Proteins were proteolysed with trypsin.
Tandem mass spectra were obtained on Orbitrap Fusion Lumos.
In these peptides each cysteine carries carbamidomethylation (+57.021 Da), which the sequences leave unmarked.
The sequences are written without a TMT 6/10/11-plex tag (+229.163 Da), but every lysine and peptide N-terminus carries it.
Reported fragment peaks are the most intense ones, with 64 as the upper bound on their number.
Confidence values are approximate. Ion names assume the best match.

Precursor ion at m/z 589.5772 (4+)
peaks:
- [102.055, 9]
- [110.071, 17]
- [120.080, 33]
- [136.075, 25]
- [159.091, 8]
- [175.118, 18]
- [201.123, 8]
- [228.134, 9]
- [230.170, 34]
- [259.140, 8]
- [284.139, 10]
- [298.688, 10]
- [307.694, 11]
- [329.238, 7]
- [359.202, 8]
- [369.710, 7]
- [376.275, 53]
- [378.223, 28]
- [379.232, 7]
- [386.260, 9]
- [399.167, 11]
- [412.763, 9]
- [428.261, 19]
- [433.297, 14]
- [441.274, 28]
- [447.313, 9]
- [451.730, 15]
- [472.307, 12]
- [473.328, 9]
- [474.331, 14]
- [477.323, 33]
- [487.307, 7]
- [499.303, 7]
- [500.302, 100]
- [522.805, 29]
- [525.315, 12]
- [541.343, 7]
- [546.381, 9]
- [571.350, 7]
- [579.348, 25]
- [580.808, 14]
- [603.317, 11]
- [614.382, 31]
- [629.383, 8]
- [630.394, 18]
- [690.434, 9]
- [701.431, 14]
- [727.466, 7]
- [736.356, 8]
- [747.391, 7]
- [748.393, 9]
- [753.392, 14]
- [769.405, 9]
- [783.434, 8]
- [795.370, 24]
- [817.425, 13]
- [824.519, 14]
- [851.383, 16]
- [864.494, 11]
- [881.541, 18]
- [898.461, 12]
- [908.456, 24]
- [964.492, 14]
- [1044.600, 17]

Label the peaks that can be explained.
y1 at 376.275, y2 at 477.323, y3 at 614.382, y3(2+) at 307.694, y4 at 727.466, y5 at 824.519, y5(2+) at 412.763, y6 at 881.541, y6(2+) at 441.274, y7 at 1044.600, y7(2+) at 522.805, y8(2+) at 579.348, b1 at 329.238, b2 at 386.260, b3 at 500.302, b5 at 783.434, b6 at 898.461, y3-H2O(2+) at 298.688, a3 at 472.307, internal PW at 284.139, internal PWD at 399.167, imm. H at 110.071, imm. Y at 136.075, imm. W at 159.091, cleaved tag at 230.170

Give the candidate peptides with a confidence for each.
- VGNPWDSNVLYGPLHTK (0.99)

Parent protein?
aldehyde dehydrogenase (NAD(+)) (ALDH7A1, A0ABI7ZYH5), residues 434 to 450.

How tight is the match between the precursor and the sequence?
The m/z calculates to 589.5770, so the error is +0.4 ppm.